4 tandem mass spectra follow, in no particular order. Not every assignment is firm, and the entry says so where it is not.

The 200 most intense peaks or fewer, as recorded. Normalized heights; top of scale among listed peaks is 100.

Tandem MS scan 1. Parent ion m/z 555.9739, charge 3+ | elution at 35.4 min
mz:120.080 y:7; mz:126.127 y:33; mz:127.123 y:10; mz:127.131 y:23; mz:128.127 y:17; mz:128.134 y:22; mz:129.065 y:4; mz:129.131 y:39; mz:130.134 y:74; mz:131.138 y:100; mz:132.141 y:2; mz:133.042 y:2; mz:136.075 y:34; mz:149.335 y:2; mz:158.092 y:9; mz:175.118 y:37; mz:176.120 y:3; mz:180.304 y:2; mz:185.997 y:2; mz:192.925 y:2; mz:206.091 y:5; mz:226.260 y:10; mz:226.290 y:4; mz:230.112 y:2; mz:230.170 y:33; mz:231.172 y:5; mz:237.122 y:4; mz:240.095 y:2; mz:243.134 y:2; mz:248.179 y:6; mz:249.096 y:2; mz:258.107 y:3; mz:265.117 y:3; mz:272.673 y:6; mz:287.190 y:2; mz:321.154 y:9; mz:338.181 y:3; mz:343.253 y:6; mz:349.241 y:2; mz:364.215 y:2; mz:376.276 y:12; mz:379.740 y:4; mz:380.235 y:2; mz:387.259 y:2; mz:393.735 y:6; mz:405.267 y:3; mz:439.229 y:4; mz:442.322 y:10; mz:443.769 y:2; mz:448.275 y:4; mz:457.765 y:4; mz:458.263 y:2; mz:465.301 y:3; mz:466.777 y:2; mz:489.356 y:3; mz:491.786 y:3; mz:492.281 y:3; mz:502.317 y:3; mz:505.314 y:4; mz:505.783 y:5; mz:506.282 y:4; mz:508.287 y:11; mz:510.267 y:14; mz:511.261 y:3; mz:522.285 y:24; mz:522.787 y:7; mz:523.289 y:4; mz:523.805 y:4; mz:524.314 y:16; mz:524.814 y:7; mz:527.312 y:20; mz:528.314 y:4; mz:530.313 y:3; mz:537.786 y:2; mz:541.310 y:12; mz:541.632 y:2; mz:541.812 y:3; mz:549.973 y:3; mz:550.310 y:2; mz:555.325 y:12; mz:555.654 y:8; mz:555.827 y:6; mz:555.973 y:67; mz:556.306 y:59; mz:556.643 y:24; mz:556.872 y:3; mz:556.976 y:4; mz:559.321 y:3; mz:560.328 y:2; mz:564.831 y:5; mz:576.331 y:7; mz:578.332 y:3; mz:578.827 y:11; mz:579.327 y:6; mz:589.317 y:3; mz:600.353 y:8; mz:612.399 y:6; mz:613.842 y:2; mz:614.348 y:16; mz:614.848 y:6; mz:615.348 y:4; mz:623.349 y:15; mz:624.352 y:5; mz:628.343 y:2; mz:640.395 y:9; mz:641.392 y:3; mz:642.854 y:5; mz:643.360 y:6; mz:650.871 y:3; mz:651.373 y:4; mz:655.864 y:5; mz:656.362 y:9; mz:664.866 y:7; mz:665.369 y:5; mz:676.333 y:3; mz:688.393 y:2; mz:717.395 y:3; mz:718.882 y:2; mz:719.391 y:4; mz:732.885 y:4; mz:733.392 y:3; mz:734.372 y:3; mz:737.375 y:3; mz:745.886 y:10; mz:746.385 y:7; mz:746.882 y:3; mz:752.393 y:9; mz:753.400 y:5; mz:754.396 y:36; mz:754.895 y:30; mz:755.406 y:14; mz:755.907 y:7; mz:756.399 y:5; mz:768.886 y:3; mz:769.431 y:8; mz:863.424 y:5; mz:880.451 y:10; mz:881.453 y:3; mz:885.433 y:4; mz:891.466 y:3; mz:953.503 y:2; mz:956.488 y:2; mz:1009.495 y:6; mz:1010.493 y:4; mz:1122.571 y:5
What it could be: none found

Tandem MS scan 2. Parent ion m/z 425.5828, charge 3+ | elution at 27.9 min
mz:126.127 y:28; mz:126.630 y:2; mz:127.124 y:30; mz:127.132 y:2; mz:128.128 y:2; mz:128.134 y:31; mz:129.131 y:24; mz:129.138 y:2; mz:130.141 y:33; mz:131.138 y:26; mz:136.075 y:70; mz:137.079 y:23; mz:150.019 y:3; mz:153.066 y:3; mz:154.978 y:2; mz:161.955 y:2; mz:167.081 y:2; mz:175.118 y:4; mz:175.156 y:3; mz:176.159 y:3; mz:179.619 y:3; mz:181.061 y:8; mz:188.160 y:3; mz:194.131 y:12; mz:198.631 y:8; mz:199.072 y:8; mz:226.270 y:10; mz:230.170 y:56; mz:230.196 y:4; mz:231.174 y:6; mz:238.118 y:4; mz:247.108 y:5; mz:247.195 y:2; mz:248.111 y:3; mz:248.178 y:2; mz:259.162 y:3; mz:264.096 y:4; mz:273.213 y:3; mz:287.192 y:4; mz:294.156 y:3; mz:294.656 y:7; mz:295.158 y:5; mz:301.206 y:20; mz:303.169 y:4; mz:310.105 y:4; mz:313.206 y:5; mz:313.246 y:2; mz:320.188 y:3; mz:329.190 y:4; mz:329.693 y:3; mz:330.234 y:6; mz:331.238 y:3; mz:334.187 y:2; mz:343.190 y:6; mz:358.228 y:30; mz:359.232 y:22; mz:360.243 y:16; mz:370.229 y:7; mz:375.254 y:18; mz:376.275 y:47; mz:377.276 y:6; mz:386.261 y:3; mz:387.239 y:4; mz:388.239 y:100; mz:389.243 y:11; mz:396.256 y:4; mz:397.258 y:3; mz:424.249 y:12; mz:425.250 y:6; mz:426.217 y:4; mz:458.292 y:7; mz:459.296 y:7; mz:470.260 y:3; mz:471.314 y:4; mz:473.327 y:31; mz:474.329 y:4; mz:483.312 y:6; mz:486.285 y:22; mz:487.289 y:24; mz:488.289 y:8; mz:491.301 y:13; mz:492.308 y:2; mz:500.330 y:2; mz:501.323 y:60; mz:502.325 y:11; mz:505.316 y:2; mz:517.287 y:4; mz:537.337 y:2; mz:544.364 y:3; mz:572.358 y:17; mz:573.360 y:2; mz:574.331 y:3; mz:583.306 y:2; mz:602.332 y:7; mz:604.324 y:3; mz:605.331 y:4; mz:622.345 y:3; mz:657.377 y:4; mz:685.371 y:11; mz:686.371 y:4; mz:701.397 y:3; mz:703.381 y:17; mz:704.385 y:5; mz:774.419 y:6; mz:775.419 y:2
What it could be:
  (tmt)-ASLAET(-h2o)DK(tmt) (85%)
  another sequence or form (15%)
Formula: C50[13C]8H97N11[15N]2O18
Intensity explained: 60%
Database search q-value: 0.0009
Source protein: V-type proton ATPase catalytic subunit A (ATP6V1A, P38606)
Order taken from the database: none
Fragment ions:
m/z 376.275: y1
m/z 491.301: y2
m/z 703.381: y4
m/z 774.419: y5
m/z 301.206: b1
m/z 388.239: b2
m/z 501.323: b3
m/z 572.358: b4
m/z 701.397: b5
m/z 685.371: y4-H2O
m/z 343.190: y4-H2O^2
m/z 370.229: b2-H2O
m/z 483.312: b3-H2O
m/z 273.213: a1
m/z 360.243: a2
m/z 473.327: a3
m/z 544.364: a4
m/z 181.061: int(T(-h2o)D-H2O)
m/z 199.072: int(T(-h2o)D)
m/z 230.170: tag ion
m/z 126.127: reporter ion
m/z 127.124: reporter ion
m/z 127.132: reporter ion
m/z 128.128: reporter ion
m/z 128.134: reporter ion
m/z 129.131: reporter ion
m/z 129.138: reporter ion
m/z 130.141: reporter ion
m/z 131.138: reporter ion
m/z 231.174: tag ion M+1
m/z 377.276: y1 M+1
m/z 389.243: b2 M+1
m/z 474.329: a3 M+1
m/z 492.308: y2 M+1
m/z 502.325: b3 M+1
m/z 573.360: b4 M+1
m/z 686.371: y4-H2O M+1
m/z 704.385: y4 M+1
m/z 775.419: y5 M+1

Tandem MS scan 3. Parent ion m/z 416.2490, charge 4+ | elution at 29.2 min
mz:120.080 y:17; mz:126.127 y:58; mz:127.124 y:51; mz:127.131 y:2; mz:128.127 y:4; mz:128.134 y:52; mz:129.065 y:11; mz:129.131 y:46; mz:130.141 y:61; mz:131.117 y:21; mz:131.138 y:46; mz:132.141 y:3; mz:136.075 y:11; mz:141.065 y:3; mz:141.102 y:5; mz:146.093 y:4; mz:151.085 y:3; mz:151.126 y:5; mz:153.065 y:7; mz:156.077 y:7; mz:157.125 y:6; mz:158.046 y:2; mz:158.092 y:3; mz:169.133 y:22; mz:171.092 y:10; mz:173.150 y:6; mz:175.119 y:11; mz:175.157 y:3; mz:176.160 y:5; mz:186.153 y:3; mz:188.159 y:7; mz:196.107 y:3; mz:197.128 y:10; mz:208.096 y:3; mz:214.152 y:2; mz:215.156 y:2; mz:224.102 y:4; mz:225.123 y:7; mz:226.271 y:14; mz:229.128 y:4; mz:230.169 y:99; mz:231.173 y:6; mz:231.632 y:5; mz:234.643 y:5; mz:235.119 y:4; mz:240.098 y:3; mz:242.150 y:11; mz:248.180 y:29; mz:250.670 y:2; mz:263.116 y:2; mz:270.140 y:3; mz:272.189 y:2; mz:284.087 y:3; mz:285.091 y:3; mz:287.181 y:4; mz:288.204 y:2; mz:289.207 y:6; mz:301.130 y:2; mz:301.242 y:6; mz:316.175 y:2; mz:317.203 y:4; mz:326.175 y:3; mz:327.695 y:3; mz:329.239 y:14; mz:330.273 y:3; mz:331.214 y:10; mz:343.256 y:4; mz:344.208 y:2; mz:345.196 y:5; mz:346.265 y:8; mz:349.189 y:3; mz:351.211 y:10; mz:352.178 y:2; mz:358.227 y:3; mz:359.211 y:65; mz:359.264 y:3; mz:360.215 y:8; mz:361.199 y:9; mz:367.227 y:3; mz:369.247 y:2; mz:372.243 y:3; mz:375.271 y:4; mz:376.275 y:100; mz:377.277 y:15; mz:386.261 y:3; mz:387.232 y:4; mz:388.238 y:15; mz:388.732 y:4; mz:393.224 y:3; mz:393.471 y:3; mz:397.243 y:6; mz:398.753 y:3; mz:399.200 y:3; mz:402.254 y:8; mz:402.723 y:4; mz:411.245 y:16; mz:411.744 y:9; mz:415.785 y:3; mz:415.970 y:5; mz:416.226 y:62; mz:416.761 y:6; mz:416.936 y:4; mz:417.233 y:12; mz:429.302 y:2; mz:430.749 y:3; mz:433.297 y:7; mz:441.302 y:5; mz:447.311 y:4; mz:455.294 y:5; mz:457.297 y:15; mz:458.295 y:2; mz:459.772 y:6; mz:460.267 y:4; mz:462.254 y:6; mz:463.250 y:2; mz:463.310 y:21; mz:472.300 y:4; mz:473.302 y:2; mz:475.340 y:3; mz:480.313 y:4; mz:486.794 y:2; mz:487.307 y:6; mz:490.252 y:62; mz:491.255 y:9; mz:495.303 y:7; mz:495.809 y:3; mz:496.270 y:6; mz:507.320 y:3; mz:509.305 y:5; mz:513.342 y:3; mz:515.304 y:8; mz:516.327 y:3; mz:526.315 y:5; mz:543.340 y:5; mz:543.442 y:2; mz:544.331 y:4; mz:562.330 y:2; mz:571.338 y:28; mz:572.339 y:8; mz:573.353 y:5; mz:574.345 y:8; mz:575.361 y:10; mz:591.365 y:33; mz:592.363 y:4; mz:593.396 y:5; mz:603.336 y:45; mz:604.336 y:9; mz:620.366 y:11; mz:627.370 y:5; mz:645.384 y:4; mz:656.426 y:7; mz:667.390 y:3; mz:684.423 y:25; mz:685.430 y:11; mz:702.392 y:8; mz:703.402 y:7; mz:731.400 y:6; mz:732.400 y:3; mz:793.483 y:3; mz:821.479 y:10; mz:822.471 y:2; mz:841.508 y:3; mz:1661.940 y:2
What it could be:
  (tmt)-VQNIHPVES(-h2o)AK(tmt) (65%)
  (tmt)-VQNIHPVE(-h2o)SAK(tmt) (20%)
The site of the modification is ambiguous.
Source protein: Nucleobindin-2 (NUCB2, P80303)
Fragment ions, taking the likeliest candidate:
m/z 376.275: y1
m/z 447.311: y2
m/z 516.327: y3
m/z 645.384: y4
m/z 841.508: y6
m/z 603.336: y9^2
m/z 329.239: b1
m/z 457.297: b2
m/z 571.338: b3
m/z 684.423: b4
m/z 821.479: b5
m/z 411.245: b5^2
m/z 459.772: b6^2
m/z 509.305: b7^2
m/z 627.370: y4-H2O
m/z 667.390: b4-NH3
m/z 301.242: a1
m/z 429.302: a2
m/z 543.340: a3
m/z 656.426: a4
m/z 793.483: a5
m/z 230.169: tag ion
m/z 126.127: reporter ion
m/z 127.124: reporter ion
m/z 127.131: reporter ion
m/z 128.127: reporter ion
m/z 128.134: reporter ion
m/z 129.131: reporter ion
m/z 130.141: reporter ion
m/z 131.138: reporter ion
m/z 132.141: reporter ion M+1
m/z 231.173: tag ion M+1
m/z 377.277: y1 M+1
m/z 411.744: b5^2 M+1
m/z 572.339: b3 M+1
m/z 685.430: b4 M+1

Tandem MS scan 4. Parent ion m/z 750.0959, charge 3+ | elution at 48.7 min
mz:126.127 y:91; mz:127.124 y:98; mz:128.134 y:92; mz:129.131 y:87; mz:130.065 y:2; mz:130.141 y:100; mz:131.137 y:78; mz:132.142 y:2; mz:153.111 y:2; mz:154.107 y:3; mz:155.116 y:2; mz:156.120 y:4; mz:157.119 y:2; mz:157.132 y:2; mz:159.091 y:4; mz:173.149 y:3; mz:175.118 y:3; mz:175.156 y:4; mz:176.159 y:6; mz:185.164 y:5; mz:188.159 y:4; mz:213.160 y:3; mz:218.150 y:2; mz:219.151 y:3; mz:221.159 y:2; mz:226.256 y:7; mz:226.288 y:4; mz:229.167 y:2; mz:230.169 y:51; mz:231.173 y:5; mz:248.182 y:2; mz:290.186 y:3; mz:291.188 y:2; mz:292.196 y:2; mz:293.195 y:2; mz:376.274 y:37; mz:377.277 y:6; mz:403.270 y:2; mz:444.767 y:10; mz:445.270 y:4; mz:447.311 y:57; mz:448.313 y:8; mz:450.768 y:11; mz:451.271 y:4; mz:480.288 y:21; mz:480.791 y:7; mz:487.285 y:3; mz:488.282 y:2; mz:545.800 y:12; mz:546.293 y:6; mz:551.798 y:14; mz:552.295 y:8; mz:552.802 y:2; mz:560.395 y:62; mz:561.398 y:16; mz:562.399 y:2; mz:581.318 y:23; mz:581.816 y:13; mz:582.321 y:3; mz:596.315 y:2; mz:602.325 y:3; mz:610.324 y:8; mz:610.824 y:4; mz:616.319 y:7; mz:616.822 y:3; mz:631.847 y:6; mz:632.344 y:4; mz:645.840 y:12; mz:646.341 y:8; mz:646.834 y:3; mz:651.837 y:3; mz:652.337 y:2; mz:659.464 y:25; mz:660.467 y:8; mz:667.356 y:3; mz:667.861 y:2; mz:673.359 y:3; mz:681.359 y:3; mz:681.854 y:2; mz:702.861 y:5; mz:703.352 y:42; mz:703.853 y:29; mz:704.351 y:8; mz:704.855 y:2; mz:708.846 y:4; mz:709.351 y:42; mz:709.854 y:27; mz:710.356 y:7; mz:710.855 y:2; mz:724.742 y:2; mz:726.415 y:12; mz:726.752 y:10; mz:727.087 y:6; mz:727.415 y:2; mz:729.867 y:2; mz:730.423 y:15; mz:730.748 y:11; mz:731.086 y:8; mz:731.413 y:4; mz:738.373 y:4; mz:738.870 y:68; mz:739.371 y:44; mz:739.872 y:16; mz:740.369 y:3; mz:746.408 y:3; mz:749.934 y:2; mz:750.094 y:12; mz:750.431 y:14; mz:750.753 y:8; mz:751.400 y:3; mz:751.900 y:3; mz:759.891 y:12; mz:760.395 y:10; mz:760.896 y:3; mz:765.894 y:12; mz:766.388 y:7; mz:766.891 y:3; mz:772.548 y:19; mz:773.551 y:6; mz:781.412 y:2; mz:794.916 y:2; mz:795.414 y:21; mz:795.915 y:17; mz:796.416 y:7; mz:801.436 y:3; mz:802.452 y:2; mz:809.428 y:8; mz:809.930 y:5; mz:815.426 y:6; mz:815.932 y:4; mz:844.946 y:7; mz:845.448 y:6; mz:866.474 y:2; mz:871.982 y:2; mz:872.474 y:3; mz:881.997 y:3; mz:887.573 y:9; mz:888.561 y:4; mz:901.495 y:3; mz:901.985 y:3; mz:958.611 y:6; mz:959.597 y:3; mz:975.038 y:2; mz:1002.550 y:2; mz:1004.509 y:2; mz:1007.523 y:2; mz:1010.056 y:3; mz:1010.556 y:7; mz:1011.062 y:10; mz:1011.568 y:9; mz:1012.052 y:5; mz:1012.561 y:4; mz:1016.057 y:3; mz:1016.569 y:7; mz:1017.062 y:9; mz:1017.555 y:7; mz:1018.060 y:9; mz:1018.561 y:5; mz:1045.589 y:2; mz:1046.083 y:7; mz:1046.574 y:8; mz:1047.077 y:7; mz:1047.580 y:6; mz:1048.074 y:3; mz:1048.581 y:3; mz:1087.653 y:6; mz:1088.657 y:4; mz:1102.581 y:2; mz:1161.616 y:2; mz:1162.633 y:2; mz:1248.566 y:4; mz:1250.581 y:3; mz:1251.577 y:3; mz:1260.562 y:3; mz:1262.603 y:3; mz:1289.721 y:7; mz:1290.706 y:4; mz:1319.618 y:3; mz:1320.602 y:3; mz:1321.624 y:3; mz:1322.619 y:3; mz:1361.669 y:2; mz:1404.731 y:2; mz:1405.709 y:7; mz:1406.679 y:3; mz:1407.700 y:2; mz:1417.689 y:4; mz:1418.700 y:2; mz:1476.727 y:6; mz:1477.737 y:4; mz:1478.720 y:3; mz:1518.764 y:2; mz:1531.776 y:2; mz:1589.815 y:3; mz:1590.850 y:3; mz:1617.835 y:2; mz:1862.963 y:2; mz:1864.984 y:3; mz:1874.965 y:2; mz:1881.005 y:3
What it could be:
  (tmt)-WK(tmt)DTD(cam)EADLVLAK(tmt) (70%)
  another sequence or form (30%)
Fragment ions:
m/z 376.274: y1
m/z 447.311: y2
m/z 560.395: y3
m/z 659.464: y4
m/z 772.548: y5
m/z 887.573: y6
m/z 958.611: y7
m/z 1087.653: y8
m/z 444.767: b3^2
m/z 581.318: b5^2
m/z 645.840: b6^2
m/z 681.359: b7^2
m/z 1476.727: b8
m/z 738.870: b8^2
m/z 1589.815: b9
m/z 795.414: b9^2
m/z 844.946: b10^2
m/z 901.495: b11^2
m/z 729.867: b8-H2O^2
m/z 750.094: parent^3
m/z 185.164: int(LV-CO)
m/z 213.160: int(LV)
m/z 159.091: W immonium
m/z 230.169: tag ion
m/z 126.127: reporter ion
m/z 127.124: reporter ion
m/z 128.134: reporter ion
m/z 129.131: reporter ion
m/z 130.141: reporter ion
m/z 131.137: reporter ion
m/z 132.142: reporter ion M+1
m/z 231.173: tag ion M+1
m/z 377.277: y1 M+1
m/z 445.270: b3^2 M+1
m/z 448.313: y2 M+1
m/z 561.398: y3 M+1
m/z 562.399: y3 M+2
m/z 581.816: b5^2 M+1
m/z 582.321: b5^2 M+2
m/z 646.341: b6^2 M+1
m/z 660.467: y4 M+1
m/z 739.371: b8^2 M+1
m/z 739.872: b8^2 M+2
m/z 740.369: b8^2 M+3
m/z 750.431: parent^3 M+1
m/z 773.551: y5 M+1
m/z 795.915: b9^2 M+1
m/z 796.416: b9^2 M+2
m/z 845.448: b10^2 M+1
m/z 1088.657: y8 M+1
m/z 1477.737: b8 M+1

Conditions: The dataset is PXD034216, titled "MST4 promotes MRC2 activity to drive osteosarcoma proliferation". The sample analysed here came from Homo sapiens. The study examines how the kinase MST4 drives osteosarcoma cell proliferation. SaOS-2 osteosarcoma cells overexpressing MST4 were compared with empty-vector control cells (three dish replicates each) by TMT-labelled quantitative proteomics, with follow-up PRM validation and siRNA knockdown of candidate proteins. Sample conditions: strain: SaOS-2; material: osteosarcoma cells; tmt mix: MST4 overexpression and empty vector control, three replicates each. Proteolytic enzyme: trypsin. MS2 spectra: HCD, acquired on Orbitrap Fusion.